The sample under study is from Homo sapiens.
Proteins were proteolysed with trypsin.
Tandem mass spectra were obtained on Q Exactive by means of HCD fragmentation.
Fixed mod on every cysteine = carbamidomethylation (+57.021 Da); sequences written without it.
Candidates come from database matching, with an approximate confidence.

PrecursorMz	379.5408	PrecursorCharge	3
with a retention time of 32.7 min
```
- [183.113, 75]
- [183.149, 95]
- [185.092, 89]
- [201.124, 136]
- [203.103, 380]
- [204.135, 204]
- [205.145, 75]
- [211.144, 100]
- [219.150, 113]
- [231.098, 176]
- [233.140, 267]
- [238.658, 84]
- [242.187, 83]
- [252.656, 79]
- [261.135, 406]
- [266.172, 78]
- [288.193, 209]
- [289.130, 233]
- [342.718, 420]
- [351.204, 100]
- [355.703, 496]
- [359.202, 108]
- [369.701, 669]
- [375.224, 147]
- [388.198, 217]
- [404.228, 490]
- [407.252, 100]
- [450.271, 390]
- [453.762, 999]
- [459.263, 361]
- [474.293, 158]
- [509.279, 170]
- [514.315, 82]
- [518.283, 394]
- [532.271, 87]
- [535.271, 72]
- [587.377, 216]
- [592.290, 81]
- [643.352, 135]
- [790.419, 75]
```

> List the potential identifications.
TEVFEISRR (high, 99%)

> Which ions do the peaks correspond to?
y7^2+: 453.76
y6^2+: 404.23
y8^2+: 518.28
a2: 203.10
b2: 231.10
y8-H2O^2+: 509.28
y5-NH3: 643.35
y4-NH3: 514.32
y4^2+: 266.17
y6-NH3: 790.42

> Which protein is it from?
Platelet-derived growth factor subunit B (PDGFB, P01127), residues 101 to 109.

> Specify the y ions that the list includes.
y4, y6, y7 and y8.

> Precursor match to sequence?
Calc. m/z 379.5401, error +1.8 ppm.

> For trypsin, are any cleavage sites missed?
1, located after R8.